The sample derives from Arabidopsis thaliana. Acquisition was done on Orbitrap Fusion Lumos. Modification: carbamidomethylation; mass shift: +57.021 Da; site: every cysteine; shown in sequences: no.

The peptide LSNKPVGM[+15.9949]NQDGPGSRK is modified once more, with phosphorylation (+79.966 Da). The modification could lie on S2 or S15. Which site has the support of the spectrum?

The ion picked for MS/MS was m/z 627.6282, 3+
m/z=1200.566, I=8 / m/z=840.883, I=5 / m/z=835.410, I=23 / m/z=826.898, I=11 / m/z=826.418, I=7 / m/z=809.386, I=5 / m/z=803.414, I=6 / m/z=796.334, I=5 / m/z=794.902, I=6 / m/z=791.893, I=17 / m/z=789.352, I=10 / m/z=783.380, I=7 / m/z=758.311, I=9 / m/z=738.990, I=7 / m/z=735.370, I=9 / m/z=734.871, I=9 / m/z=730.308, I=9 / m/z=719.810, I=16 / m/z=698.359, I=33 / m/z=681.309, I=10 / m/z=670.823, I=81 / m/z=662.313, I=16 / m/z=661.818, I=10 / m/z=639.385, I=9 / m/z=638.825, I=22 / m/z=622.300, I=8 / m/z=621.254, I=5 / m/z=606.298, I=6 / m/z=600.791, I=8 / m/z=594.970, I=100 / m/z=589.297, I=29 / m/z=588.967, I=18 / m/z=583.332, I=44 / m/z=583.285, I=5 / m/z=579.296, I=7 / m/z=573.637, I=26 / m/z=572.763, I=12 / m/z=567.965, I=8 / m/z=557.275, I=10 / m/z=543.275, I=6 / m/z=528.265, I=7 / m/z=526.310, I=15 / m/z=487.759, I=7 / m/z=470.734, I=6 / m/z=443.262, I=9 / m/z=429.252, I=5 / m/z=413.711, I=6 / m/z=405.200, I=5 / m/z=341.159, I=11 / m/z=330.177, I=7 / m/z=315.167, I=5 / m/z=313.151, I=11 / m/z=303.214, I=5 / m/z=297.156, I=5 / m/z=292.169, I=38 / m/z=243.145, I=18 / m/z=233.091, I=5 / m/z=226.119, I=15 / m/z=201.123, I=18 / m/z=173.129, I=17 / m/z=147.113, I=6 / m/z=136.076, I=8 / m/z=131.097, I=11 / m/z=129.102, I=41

Looking at b2 at 201.123, y6++ at 341.159 and y13++ at 719.810, the match is with S15, not with S2. The modified site is S15, giving LSNKPVGM[+15.9949]NQDGPGS[+79.9663]RK.

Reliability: 99%
Marked peaks:
y1: 147.113
y2: 303.214
y6: 681.309
y6++: 341.159
y7: 796.334
y13++: 719.810
y15++: 840.883
b2: 201.123
b3: 315.167
b4: 443.262
b6: 639.385
b10++: 543.275
b11: 1200.566
b11++: 600.791
y1-H2O: 129.102
y4-H3PO4: 429.252
y5-H3PO4: 526.310
y6-H3PO4: 583.332
y6-H3PO4++: 292.169
y7-H3PO4: 698.359
y11-H3PO4++: 572.763
y12-H3PO4++: 622.300
y13-H3PO4++: 670.823
y14-H3PO4++: 734.871
y15-H3PO4++: 791.893
y16-H3PO4++: 835.410
b3-H2O: 297.156
b8-NH3: 826.418
b8-NH3++: 413.711
b9-NH3++: 470.734
a2: 173.129
parent-H3PO4+++: 594.970
parent-CH4SO+++: 606.298
int(NK): 243.145
int(SNK): 330.177
y14-H3PO4++ 13C: 735.370